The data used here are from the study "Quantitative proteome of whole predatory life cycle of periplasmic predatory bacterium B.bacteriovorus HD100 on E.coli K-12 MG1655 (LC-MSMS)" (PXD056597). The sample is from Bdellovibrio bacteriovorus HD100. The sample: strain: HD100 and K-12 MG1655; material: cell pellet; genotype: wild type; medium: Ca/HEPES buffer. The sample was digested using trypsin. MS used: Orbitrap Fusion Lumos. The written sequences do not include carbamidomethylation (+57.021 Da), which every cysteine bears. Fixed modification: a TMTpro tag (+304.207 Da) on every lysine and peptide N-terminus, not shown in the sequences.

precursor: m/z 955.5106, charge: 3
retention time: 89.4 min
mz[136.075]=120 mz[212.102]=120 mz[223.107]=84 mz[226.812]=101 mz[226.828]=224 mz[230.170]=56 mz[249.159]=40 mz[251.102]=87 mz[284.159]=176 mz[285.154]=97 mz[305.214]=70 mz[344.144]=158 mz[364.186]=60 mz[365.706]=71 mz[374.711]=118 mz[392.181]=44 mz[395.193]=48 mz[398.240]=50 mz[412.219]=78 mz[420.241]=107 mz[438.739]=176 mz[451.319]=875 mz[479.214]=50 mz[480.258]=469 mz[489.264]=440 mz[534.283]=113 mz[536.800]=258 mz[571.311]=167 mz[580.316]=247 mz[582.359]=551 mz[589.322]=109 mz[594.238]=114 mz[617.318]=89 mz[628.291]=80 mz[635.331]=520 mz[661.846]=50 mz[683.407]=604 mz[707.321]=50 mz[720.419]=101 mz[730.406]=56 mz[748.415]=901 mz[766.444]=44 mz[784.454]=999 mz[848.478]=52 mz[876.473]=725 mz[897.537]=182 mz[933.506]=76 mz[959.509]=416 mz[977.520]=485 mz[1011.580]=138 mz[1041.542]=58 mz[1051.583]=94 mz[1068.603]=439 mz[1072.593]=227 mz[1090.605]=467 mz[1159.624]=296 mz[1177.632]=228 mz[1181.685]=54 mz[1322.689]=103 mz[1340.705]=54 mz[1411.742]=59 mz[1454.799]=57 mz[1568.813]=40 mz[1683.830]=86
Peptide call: DNTLQTISYLDDIGNLTTMK - 99%
Calculated monoisotopic mass: 2863.5134 Da | Mass error: -1.2 ppm | Matched intensity: 75% | Cleavages seen: 19 of 19 | Species: Bdellovibrio bacteriovorus | Order taken from the database: none
Labelled peaks: 784.454 (y4), 748.415 (b4), 451.319 (y1), 876.473 (b5), 683.407 (y3), 582.359 (y2), 635.331 (b3), 977.520 (b6), 1090.605 (b7), 1068.603 (y7), 959.509 (b6-H2O), 1159.624 (b8-H2O), 1177.632 (b8), 1072.593 (b7-H2O), 897.537 (y5), 344.144 (internal LDD), 1011.580 (y6), 136.075 (Y immonium), 534.283 (b2), 420.241 (b1), 1322.689 (b9-H2O), 720.419 (a4), 285.154 (internal IGN), 1051.583 (y7-NH3), 617.318 (b3-H2O), 251.102 (internal SY), 1683.830 (b12), 223.107 (internal SY-CO), 305.214 (tag ion), 364.186 (internal ISY), 1411.742 (y10), 730.406 (b4-H2O), 1340.705 (b9), 1181.685 (y8), 848.478 (a5), 479.214 (internal SYLD), 398.240 (internal IGNL), 392.181 (internal YLD), 766.444 (y4-H2O), 1568.813 (b11)